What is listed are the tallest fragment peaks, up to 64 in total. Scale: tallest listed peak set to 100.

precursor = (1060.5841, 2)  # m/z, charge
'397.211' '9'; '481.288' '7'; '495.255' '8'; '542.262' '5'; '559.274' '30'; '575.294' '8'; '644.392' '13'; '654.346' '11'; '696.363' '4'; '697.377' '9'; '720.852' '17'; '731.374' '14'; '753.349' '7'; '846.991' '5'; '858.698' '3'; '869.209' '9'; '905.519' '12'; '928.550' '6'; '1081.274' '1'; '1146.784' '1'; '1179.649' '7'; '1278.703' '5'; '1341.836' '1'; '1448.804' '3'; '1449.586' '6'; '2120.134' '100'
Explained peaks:
1179.649,y11
1278.703,y12 +V
1448.804,y14 +GI
559.274,b6
654.346,b7-H2O
Proposed peptide: GSSIDVLGIVANLKETGYGVK
Chance of being right: 60%
Alternatives: something else, probability 40%
Measured neutral mass: 2119.154 Da

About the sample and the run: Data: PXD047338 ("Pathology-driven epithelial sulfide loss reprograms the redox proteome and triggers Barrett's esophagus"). The sample analysed here came from Homo sapiens. Sample details: material: esophageal biopsy. Cleaved with trypsin. The mass spectrometer used for acquisition was timsTOF Pro 2.